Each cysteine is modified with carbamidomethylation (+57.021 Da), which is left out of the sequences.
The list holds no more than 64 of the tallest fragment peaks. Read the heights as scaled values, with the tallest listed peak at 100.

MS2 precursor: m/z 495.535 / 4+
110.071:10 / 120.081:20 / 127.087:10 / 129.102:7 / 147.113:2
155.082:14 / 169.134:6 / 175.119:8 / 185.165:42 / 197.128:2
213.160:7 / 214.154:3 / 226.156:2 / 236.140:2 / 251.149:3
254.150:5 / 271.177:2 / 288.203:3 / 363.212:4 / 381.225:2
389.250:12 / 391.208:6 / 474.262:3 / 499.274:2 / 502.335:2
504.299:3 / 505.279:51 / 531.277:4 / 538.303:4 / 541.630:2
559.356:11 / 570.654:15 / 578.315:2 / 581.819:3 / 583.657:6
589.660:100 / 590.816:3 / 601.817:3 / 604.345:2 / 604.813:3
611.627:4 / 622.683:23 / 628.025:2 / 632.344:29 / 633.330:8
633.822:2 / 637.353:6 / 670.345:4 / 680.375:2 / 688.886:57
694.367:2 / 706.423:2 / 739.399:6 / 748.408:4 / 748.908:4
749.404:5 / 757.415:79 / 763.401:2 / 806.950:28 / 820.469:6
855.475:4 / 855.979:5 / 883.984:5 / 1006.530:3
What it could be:
1) LVGPVHLTRGEGGFGLTLR [almost certain, 99%]
Mods: none | Chemical formula: C89H147N27O24 | Theoretical neutral mass: 1978.1112 Da | Intensity explained: 88% | Neutral mass: 1978.111 Da
Assigned peaks:
110.071:10 (imm(H)) / 120.081:20 (imm(F)) / 127.087:10 (internal-GP-28) / 129.102:7 (?) / 147.113:2 (?)
155.082:14 (internal-GP) / 169.134:6 (internal-PV-28) / 175.119:8 (y1) / 185.165:42 (a2) / 197.128:2 (internal-PV)
213.160:7 (b2) / 214.154:3 (?) / 226.156:2 (?) / 236.140:2 (?) / 251.149:3 (internal-HL)
254.150:5 (internal-VGP) / 271.177:2 (y2-17) / 288.203:3 (y2) / 363.212:4 (?) / 381.225:2 (?)
389.250:12 (y3) / 391.208:6 (internal-GPVH) / 474.262:3 (b14^3+) / 499.274:2 (?) / 502.335:2 (y4)
504.299:3 (?) / 505.279:51 (y14^3+) / 531.277:4 (?) / 538.303:4 (y15^3+) / 541.630:2 (?)
559.356:11 (y5) / 570.654:15 (y16^3+) / 578.315:2 (?) / 581.819:3 (y11^2+) / 583.657:6 (?)
589.660:100 (y17^3+) / 590.816:3 (?) / 601.817:3 (?) / 604.345:2 (?) / 604.813:3 (?)
611.627:4 (?) / 622.683:23 (y18^3+) / 628.025:2 (?) / 632.344:29 (y12^2+) / 633.330:8 (?)
633.822:2 (?) / 637.353:6 (b13^2+) / 670.345:4 (?) / 680.375:2 (y13-17^2+) / 688.886:57 (y13^2+)
694.367:2 (?) / 706.423:2 (y6) / 739.399:6 (b15^2+) / 748.408:4 (y14-18^2+) / 748.908:4 (y14-17^2+)
749.404:5 (y14-17^2+ 13C) / 757.415:79 (y14^2+) / 763.401:2 (?) / 806.950:28 (y15^2+) / 820.469:6 (y8)
855.475:4 (y16^2+) / 855.979:5 (y16^2+ 13C) / 883.984:5 (y17^2+) / 1006.530:3 (y10)

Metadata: Sample details: run type: standard. Spectra were acquired by HCD fragmentation. Origin: chemical peptide synthesis.